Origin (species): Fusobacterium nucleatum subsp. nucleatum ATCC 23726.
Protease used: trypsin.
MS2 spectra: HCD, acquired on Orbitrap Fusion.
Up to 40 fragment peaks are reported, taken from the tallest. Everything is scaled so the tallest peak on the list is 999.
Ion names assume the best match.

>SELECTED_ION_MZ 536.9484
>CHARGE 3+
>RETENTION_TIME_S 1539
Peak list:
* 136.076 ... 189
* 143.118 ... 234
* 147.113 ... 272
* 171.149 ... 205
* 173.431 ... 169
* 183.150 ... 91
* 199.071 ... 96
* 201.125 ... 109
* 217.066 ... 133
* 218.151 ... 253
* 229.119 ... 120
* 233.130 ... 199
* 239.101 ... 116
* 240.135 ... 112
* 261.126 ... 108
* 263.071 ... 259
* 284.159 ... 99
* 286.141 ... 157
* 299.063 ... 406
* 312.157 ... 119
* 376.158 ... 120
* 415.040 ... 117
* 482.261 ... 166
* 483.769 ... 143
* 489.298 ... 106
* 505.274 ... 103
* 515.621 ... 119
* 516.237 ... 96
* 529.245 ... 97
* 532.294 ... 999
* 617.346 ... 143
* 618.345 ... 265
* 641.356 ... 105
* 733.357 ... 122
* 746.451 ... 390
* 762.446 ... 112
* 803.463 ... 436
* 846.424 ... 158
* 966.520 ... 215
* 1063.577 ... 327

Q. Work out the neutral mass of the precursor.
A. 1607.823 Da, found by subtracting 1.00728 from the m/z and multiplying the difference by 3.

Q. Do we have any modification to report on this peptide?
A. Yes. What should be reported: oxidation on M1.

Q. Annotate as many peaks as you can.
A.
y1: 147.11
y2: 218.15
y5: 489.30
y6: 618.35
y7: 746.45
y8: 803.46
y9: 966.52
y9++: 483.77
y10: 1063.58
y10++: 532.29
y12++: 617.35
b2: 263.07
b3: 376.16
y2-NH3: 201.13
b2-CH4SO: 199.07
b3-CH4SO: 312.16
b5-CH4SO: 482.26
int(DL): 229.12
int(PY-CO): 233.13
int(PY): 261.13
int(DLG): 286.14
immonium Y: 136.08

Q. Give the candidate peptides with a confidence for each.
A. M[Oxidation]DLGLPYGKESAIAK (99%)

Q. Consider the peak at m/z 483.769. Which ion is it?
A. The annotation at m/z 483.769 is y9++, which stands for the last 9 residues (YGKESAIAK), charge 2+.

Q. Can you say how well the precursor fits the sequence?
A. The theoretical value, m/z 536.9482, yields a relative error of +0.3 ppm.